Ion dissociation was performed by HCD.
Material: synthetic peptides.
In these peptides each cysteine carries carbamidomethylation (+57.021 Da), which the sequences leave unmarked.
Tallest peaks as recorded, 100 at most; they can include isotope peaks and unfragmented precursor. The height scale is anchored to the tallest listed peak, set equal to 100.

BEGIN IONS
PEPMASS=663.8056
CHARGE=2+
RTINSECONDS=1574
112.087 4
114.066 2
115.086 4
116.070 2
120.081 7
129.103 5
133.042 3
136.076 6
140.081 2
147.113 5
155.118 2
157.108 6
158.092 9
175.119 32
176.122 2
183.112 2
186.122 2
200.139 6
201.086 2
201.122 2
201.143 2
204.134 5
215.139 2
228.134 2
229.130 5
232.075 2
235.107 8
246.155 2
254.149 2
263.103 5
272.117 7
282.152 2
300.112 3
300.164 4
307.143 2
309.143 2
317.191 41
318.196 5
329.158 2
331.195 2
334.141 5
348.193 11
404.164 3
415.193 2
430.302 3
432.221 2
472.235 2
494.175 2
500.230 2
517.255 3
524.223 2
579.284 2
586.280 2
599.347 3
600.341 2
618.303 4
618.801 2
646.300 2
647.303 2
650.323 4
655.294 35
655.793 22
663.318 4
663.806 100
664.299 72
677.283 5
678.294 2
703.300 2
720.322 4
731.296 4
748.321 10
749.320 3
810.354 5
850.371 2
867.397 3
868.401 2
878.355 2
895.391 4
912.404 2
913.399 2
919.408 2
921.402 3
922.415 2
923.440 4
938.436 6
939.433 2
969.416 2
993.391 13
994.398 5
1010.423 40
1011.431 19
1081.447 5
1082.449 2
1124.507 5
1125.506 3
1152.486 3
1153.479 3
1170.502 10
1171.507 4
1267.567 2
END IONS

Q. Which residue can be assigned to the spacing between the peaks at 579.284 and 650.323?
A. A gap of 71.039 fits alanine (A), residue mass 71.037.

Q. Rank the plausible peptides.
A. RCSLCAFDAAR
Estimated confidence: firm

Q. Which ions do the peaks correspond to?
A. 112.087 is R-NH3 immonium | 120.081 is F immonium | 133.042 is C(cam) immonium | 157.108 is y1-H2O | 158.092 is y1-NH3 | 175.119 is y1 | 176.122 is y1 isotope | 183.112 is internal-SL-H2O | 201.122 is internal-SL | 229.130 is y2-NH3 | 232.075 is internal-CA | 235.107 is internal-FD-CO | 246.155 is y2 | 263.103 is internal-FD | 300.112 is b2-NH3 | 300.164 is y3-NH3 | 317.191 is y3 | 318.196 is y3 isotope | 334.141 is internal-AFD | 404.164 is b3 | 415.193 is y4-NH3 | 432.221 is y4 | 500.230 is b4-NH3 | 517.255 is b4 | 579.284 is y5 | 650.323 is y6 | 655.294 is precursor-NH3^2 | 655.793 is precursor-NH3^2 isotope | 663.806 is precursor^2 | 677.283 is b5 | 720.322 is a6 | 731.296 is b6-NH3 | 748.321 is b6 | 749.320 is b6 isotope | 810.354 is y7 | 867.397 is a7 | 868.401 is a7 isotope | 878.355 is b7-NH3 | 895.391 is b7 | 923.440 is y8 | 993.391 is b8-NH3 | 994.398 is b8-NH3 isotope | 1010.423 is b8 | 1011.431 is b8 isotope | 1081.447 is b9 | 1082.449 is b9 isotope | 1152.486 is b10 | 1153.479 is y10-NH3 | 1170.502 is y10 | 1171.507 is y10 isotope